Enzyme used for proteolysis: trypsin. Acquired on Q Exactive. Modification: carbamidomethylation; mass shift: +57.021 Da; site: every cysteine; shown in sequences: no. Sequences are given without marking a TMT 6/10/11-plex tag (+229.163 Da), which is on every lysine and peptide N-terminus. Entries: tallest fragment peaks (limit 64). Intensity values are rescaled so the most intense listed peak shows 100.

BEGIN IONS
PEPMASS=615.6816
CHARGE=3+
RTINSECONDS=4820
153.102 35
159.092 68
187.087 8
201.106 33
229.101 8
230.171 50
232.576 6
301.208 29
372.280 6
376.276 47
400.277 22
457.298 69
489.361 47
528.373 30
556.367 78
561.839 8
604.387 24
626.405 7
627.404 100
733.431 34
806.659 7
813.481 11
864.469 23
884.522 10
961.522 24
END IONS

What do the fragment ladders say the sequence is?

From precursor m/z 615.6816 and charge 3+, the neutral mass comes to 1844.023 Da.

y ions read from the C-terminal end; the starting point is water plus a proton (19.018):
y1 376.276: +357.258 = K(+229.16)
y2 489.361: +113.085 = L/I
y3 604.387: +115.026 = D
y4 733.431: +129.044 = E
y5 864.469: +131.038 = M
y6 961.522: +97.053 = P
Interval from the last y ion to the full peptide (MH+): 883.51 = a gap, not read here

The b ions, taken from the N-terminus, build up from a proton (1.007):
b1 301.208: +300.201 = A with the terminal +229.16
b2 400.277: +99.069 = V
b3 457.298: +57.021 = G
b4 556.367: +99.069 = V
b5 627.404: +71.037 = A
b6 813.481: +186.077 = W
b7 884.522: +71.041 = A

Assigned peptide AVGVAWAPMEDLK, theoretical mass 1844.027 Da. These steps cannot tell L from I.

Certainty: confident, 99%
What each peak is:
y1: 376.276
y2: 489.361
y3: 604.387
y4: 733.431
y5: 864.469
y6: 961.522
b1: 301.208
b2: 400.277
b3: 457.298
b4: 556.367
b5: 627.404
b6: 813.481
b7: 884.522
a2: 372.280
a4: 528.373
internal PM-CO: 201.106
internal PM: 229.101
Imm-W: 159.092
whole tag: 230.171